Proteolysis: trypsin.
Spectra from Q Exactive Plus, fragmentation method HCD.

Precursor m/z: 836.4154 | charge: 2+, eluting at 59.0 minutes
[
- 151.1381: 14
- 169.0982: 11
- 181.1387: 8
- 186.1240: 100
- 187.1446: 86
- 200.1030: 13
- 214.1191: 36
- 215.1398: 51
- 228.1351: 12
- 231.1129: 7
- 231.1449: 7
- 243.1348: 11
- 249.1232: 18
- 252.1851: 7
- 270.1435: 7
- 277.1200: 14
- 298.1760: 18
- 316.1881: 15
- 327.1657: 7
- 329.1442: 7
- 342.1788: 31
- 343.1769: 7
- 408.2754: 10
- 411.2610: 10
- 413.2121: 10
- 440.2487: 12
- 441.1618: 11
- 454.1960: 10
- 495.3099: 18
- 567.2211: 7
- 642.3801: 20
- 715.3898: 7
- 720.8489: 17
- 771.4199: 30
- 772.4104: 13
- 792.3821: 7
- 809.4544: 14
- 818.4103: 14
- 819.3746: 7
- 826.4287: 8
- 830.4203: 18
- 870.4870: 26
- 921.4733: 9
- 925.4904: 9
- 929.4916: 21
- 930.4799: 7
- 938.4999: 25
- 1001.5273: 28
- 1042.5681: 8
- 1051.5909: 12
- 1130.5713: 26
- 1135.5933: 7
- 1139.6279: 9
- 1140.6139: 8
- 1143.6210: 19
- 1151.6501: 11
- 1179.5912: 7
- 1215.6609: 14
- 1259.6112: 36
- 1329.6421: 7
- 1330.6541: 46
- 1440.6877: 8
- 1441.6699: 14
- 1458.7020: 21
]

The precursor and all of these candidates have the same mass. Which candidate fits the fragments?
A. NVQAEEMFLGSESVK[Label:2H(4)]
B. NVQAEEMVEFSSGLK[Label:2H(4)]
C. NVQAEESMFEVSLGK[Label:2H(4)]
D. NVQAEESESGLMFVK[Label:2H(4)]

Candidate B. Ion types: b and y; matched: 10 for A, 14 for B, 10 for C and 9 for D.

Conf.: 99%
Fragment ions:
  151.1381 y1
  186.1240 a2
  200.1030 internal-QA
  214.1191 b2
  228.1351 internal-VQ
  249.1232 internal-EF-28
  277.1200 internal-EF
  329.1442 internal-QAE
  342.1788 b3
  408.2754 y4
  413.2121 b4
  495.3099 y5
  642.3801 y6
  720.8489 y13-18^2
  771.4199 y7
  870.4870 y8
  1001.5273 y9
  1130.5713 y10
  1259.6112 y11
  1330.6541 y12
  1440.6877 y13-18
  1441.6699 y13-17
  1458.7020 y13